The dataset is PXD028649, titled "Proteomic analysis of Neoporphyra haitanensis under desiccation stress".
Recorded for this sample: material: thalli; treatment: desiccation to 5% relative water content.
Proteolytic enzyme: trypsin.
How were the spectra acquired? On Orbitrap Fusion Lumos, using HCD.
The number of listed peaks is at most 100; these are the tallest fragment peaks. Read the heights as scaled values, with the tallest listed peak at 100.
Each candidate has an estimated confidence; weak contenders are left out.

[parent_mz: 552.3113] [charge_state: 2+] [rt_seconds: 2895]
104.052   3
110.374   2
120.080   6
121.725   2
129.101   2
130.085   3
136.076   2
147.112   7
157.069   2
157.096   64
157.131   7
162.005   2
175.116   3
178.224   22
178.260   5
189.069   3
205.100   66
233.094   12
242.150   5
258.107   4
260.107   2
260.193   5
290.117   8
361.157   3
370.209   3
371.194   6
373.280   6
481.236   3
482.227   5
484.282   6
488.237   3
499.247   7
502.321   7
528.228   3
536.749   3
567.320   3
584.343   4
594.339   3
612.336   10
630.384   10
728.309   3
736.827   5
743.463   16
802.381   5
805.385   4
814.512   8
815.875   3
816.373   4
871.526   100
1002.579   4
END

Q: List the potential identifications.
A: TMGALQELLK
Match probability: 0.99

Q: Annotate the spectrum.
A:
y8: 871.526
a2: 205.100
y6: 743.463
b2: 233.094
y5: 630.384
b3: 290.117
y7: 814.512
y4: 502.321
y1: 147.112
y3: 373.280
LQE internal: 371.194
LQ internal: 242.150
y2: 260.193
y9: 1002.579
QE internal: 258.107
y1-NH3: 130.085
MG internal: 189.069
GALQ internal: 370.209
M immonium: 104.052
b4: 361.157
MGA internal: 260.107
y1-H2O: 129.101

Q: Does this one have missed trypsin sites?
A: No.

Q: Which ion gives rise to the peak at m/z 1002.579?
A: The ion at m/z 1002.579 is y9, corresponding to the last 9 residues (MGALQELLK), charge 1+.

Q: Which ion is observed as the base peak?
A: The signal at m/z 871.526 corresponds to y8, namely the last 8 residues (GALQELLK), charge 1+.

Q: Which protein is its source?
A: Uncharacterized protein (I4F81_010888, A0ACC3CDQ0, Pyropia yezoensis), residues 612 to 621.